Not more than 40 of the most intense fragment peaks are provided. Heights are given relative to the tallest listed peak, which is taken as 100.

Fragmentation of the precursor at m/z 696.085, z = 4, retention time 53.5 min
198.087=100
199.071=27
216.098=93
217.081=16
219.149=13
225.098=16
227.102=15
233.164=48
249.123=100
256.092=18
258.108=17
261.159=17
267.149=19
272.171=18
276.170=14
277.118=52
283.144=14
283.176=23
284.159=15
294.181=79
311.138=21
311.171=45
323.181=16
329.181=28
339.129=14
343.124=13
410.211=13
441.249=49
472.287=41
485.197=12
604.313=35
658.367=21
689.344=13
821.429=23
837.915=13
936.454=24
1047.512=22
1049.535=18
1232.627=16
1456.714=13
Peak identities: 198.09 = b2-H2O; 249.12 = FE-CO internal; 216.10 = b2; 294.18 = y2; 277.12 = FE internal; 441.25 = y3; 233.16 = IF-CO internal; 311.17 = b3-H2O; 604.31 = y4; 329.18 = b3; 199.07 = b2-NH3; 1047.51 = y8; 311.14 = YF internal; 261.16 = IF internal; 258.11 = DAA internal; 1232.63 = y9; 225.10 = SH internal; 323.18 = HK(cam) internal; 217.08 = ES internal; 276.17 = y2-H2O; 283.14 = YF-CO internal; 410.21 = SHK(cam) internal; 837.92 = y13++; 1456.71 = y11
Interpretation: NTIFESGTDAAFASHK(cam)TNEVYFFK [unlikely, 35%]; or NTIFESGTDAAFASH(cam)KTNEVYFFK [unlikely, 5%]
Too few site-determining ions to place the modification firmly.

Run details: Protease used: trypsin. Fragmentation | HCD.